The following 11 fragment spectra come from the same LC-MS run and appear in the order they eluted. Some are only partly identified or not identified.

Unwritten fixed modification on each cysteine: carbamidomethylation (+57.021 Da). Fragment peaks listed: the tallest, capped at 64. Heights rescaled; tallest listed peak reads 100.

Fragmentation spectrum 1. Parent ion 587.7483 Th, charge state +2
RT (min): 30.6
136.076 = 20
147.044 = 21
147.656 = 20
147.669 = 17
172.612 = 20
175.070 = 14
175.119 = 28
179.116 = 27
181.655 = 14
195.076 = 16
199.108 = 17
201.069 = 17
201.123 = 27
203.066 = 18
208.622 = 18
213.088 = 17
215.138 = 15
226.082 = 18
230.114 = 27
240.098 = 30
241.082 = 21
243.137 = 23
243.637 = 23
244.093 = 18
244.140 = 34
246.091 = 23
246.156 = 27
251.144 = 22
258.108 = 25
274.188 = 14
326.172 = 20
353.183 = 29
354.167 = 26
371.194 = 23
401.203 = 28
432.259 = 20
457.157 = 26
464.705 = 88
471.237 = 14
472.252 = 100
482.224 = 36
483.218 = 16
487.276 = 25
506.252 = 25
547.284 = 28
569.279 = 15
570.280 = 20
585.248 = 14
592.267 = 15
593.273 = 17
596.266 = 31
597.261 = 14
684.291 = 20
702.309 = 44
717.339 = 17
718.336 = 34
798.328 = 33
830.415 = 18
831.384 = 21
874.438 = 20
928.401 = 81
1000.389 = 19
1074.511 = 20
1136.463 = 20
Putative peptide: MNPEDDPEAR as its M+1 isotope
Certainty: secure, 99%
Other candidates: none
Assigned peaks: 472.25 y4; 464.71 y8++; 928.40 y8; 702.31 y6; 175.12 y1; 246.16 y2; 457.16 int PEDD; 246.09 b2; 684.29 y6-H2O

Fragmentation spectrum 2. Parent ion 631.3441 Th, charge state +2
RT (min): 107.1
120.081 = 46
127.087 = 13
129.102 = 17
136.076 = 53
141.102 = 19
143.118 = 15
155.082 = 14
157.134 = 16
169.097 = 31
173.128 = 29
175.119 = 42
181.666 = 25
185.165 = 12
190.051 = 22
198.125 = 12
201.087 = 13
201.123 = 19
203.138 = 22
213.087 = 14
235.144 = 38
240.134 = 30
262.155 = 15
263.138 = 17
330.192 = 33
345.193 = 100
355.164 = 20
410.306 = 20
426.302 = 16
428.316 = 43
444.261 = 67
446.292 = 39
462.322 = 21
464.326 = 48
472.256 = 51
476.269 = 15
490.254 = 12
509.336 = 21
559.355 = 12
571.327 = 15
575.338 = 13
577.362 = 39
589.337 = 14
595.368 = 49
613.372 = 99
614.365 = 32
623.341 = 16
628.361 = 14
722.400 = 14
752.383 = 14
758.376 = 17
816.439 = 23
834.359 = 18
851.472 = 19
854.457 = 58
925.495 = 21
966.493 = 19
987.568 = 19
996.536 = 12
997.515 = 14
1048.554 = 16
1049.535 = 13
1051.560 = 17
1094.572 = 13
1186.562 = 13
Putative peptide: PAPAAPEGPWLR
Certainty: favoured, 80%
Other candidates: anything else (outside chance, 20%)
Assigned peaks: 854.46 y7; 175.12 y1; 169.10 b2; 925.50 y8; 141.10 a2; 571.33 y4; 628.36 y5; 996.54 y9; 490.25 y9-NH3++

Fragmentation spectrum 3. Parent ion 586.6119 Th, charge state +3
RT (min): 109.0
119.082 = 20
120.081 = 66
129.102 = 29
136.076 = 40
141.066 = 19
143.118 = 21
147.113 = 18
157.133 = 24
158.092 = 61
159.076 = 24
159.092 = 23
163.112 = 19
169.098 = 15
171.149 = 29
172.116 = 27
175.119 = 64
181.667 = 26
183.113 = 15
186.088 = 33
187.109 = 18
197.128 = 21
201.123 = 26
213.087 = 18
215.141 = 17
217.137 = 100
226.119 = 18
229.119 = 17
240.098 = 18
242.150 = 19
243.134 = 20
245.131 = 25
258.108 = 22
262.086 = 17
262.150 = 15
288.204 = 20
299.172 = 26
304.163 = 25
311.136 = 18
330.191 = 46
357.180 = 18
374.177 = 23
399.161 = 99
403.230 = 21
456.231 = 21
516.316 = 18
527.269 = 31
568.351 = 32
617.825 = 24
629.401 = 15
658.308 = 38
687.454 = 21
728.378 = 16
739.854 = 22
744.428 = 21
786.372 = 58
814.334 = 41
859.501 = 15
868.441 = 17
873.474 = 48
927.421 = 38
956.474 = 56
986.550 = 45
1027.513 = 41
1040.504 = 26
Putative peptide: TCQIDVLIEEHDER as its M+1 isotope
Certainty: probable, 90%
Other candidates: none
Assigned peaks: 399.16 y6-NH3++; 175.12 y1; 158.09 y1-NH3; 814.33 y6; 927.42 y7; 1040.50 y8; 304.16 y2; 739.85 y12-NH3++; 357.18 int QID; 262.09 b2

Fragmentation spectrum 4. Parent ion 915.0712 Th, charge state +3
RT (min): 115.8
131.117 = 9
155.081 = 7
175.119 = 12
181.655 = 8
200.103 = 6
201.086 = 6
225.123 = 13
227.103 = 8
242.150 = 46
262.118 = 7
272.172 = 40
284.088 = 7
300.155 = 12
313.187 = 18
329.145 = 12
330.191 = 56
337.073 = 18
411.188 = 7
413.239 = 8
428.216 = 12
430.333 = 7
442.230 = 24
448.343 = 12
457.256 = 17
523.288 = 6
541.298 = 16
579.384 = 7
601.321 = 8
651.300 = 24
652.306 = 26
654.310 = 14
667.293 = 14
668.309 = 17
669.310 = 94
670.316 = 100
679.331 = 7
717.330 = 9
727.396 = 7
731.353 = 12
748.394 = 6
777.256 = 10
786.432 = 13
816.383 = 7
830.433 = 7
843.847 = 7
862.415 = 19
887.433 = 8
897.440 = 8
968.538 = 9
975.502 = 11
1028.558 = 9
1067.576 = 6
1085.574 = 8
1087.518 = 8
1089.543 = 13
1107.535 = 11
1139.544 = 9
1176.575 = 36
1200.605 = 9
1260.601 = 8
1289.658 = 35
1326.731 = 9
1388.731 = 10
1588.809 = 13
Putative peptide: NFNPYTDIDWESPEFAVTDNDPR as its M+1 isotope
Certainty: favoured, 70%
Other candidates: anything else (outside chance, 30%)
Assigned peaks: 272.17 y2; 175.12 y1; 1260.60 y11; 887.43 y8; 816.38 y7; 262.12 b2

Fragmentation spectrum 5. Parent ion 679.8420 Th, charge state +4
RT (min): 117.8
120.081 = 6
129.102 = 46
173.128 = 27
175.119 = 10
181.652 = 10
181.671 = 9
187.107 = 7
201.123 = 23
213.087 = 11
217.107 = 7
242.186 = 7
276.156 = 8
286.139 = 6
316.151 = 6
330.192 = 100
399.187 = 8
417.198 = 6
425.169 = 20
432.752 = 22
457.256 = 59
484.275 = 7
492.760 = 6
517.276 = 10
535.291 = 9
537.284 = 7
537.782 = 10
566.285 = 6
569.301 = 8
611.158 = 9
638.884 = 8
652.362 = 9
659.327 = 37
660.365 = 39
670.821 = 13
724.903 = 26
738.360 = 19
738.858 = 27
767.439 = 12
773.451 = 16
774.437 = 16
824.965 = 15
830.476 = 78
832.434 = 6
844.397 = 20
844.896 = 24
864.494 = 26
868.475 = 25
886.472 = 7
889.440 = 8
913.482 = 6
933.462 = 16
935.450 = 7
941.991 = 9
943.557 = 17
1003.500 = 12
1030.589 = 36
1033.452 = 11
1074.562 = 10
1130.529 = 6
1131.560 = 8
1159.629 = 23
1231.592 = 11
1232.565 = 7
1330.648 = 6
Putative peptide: LSDVAQVAM[+15.9949]VQNLVTEDNLPSYHR as its M+1 isotope
Certainty: favoured, 65%
Other candidates: anything else (outside chance, 35%)
Assigned peaks: 659.33 y5; 173.13 a2; 201.12 b2; 175.12 y1; 1130.53 y9; 316.15 b3; 1330.65 y11

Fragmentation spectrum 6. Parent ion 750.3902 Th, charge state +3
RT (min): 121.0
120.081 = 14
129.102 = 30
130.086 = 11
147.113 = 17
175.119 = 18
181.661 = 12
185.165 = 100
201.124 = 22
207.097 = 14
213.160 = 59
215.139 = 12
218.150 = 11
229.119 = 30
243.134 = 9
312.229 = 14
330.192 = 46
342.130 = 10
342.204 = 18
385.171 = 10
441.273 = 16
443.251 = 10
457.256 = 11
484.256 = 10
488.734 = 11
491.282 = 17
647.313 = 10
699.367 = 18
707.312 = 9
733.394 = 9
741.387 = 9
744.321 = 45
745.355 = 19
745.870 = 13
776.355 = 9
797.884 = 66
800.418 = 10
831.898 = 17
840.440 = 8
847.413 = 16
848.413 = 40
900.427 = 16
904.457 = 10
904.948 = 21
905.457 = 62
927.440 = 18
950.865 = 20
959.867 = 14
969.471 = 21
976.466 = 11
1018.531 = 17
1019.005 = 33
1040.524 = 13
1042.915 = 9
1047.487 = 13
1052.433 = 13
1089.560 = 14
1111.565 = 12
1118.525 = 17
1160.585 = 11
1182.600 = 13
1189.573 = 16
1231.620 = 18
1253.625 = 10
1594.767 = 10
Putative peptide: not identified

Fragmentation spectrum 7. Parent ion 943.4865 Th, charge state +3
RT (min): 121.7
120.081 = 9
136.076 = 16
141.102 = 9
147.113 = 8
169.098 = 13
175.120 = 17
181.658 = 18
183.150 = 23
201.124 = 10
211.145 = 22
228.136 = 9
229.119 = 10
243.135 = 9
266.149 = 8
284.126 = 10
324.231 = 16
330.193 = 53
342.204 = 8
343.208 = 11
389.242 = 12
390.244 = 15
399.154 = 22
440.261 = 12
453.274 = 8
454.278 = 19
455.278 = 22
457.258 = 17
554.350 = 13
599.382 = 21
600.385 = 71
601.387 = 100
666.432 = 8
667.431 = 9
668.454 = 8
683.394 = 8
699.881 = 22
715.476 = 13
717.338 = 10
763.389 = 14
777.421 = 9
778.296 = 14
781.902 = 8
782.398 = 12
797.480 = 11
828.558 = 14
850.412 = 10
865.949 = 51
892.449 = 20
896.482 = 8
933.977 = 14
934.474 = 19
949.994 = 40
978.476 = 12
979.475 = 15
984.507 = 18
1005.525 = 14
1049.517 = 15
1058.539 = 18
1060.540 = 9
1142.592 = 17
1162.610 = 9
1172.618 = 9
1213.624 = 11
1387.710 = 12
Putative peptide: AVVQVEFSPPAPAELELAQSSEMGLAR as its M+2 isotope
Certainty: uncertain, 60%
Other candidates: anything else (uncertain, 40%)
Assigned peaks: 175.12 y1; 1049.52 y10; 979.48 y9 M+1; 763.39 y7; 1387.71 y13-NH3; 978.48 y9; 850.41 y8; 120.08 imm. F; 1162.61 y11

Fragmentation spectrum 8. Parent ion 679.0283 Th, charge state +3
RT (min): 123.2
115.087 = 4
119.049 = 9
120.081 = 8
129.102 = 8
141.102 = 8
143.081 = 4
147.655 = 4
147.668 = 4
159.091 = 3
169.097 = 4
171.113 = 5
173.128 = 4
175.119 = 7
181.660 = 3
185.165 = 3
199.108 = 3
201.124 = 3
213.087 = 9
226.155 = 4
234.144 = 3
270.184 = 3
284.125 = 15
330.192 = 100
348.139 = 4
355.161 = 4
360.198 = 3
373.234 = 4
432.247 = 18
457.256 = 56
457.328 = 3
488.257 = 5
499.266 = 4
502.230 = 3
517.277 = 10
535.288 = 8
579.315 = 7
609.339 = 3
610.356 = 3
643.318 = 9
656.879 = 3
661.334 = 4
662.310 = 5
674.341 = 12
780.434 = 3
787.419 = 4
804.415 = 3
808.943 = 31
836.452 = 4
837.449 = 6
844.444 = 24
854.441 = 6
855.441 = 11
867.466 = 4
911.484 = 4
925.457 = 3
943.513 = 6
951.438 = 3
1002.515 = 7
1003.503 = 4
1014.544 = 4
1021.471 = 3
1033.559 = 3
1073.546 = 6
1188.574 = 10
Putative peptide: AAASGATVLCVSKDLPFAQK as its M+1 isotope
Certainty: uncertain, 40%
Other candidates: anything else (uncertain, 60%)
Assigned peaks: 129.10 y1-H2O; 120.08 imm. F; 143.08 b2; 115.09 a2; 867.47 y16++; 1033.56 y9

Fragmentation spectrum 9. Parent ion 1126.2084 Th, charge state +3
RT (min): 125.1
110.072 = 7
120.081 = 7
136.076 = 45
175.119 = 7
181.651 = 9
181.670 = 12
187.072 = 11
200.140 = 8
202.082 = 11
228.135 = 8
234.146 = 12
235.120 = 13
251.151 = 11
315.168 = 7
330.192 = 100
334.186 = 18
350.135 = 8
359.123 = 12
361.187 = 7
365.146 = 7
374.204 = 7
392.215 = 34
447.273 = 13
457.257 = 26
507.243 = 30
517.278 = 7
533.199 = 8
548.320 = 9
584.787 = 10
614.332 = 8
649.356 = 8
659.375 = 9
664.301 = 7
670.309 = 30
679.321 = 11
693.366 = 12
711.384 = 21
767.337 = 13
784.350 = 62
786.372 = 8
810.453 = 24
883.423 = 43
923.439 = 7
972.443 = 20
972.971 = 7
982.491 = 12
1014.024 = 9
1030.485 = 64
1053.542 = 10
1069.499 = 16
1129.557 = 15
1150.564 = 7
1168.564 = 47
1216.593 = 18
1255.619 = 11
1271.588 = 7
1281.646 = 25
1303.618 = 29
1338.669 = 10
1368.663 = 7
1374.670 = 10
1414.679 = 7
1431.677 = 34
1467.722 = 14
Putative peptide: VPHLTYVGDADIGEYSNIGASSVFVNYDGTSK as its M+1 isotope
Certainty: secure, 99%
Other candidates: none
Assigned peaks: 1030.49 y9; 784.35 y7; 1168.56 b11; 136.08 imm. Y; 883.42 y8; 1431.68 y14; 392.22 y4; 507.24 y5; 670.31 y6; 1303.62 y12; 1281.65 b12; 810.45 b7; 711.38 b6; 1216.59 y11; 334.19 b3; 1129.56 y10; 1467.72 b14; 447.27 b4; 235.12 int PH; 693.37 b6-H2O; 982.49 b9; 234.15 y2; 359.12 int GDAD; 187.07 int DA; 251.15 int HL; 679.32 y13-NH3++; 202.08 int SN; 1338.67 b13; 1053.54 b10; 1374.67 y13; 584.79 b11++; 548.32 b5; 350.14 int GEY; 228.14 int NI; 200.14 int NI-CO; 120.08 imm. F; 361.19 int FVN; 374.20 y4-H2O; 1150.56 b11-H2O; 110.07 imm. H; 365.15 int YSN; 972.97 b18++; 315.17 int SNI

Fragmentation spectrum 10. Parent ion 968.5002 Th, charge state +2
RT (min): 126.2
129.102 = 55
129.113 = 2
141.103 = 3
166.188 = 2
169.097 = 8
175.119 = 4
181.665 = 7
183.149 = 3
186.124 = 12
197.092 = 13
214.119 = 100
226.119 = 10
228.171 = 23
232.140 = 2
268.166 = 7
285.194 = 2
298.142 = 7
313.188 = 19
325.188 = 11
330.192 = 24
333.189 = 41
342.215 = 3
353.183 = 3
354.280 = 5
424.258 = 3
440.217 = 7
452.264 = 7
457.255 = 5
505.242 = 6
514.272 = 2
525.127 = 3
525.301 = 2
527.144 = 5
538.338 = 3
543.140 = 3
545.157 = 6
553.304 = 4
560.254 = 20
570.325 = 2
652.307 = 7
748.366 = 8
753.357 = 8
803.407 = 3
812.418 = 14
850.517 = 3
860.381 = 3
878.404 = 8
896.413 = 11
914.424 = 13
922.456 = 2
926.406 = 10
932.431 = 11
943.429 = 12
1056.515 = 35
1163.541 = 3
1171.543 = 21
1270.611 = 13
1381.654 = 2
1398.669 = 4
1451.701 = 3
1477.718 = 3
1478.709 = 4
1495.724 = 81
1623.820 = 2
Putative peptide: VNVKPQVDLW[+3.9949]TFGDTGR
Certainty: probable, 90%
Other candidates: none
Assigned peaks: 214.12 b2; 1495.72 y13; 333.19 y3; 1056.52 y9; 228.17 int VK; 1171.54 y10; 313.19 b3; 812.42 y14++; 197.09 b2-NH3; 1270.61 y11; 943.43 y8; 186.12 a2; 325.19 int PQV; 226.12 int PQ; 926.41 y8-NH3; 748.37 y13++; 753.36 y7; 440.22 int PQVD; 652.31 y6; 505.24 y5; 1478.71 y13-NH3; 175.12 y1; 553.30 int PQVDL; 1398.67 y12; 803.41 y14-H2O++; 538.34 b5; 342.22 int NVK; 1477.72 y13-H2O; 424.26 b4-NH3; 129.11 imm. R; 232.14 y2; 1623.82 y14; 1381.65 y12-NH3; 285.19 a3

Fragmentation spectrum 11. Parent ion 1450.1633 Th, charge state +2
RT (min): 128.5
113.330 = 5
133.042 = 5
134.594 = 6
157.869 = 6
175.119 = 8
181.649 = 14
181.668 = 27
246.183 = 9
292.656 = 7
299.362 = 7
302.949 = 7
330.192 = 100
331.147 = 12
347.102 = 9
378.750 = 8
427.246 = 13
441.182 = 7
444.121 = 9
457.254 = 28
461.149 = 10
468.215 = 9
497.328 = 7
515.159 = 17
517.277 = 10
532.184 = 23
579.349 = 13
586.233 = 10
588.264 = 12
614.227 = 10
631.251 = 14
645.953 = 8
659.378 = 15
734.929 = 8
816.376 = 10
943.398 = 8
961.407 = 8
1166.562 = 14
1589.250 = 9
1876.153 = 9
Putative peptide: CEGNAVCLGIAPDIFDLDDEDYAVVK as its M+1 isotope
Certainty: probable, 90%
Other candidates: none
Assigned peaks: 532.18 b5; 515.16 b5-NH3; 631.25 b6; 1166.56 y10; 579.35 y5; 331.15 int AVC; 588.26 int PDIFD; 461.15 b4; 614.23 b6-NH3; 444.12 b4-NH3; 246.18 y2; 347.10 b3; 133.04 a1

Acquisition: Material from Mycobacterium tuberculosis H37Rv was analysed. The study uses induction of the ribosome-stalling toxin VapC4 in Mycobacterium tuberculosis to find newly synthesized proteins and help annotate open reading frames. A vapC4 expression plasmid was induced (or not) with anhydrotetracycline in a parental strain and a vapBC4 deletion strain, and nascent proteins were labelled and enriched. Protease: trypsin. The instrument used was Orbitrap Eclipse.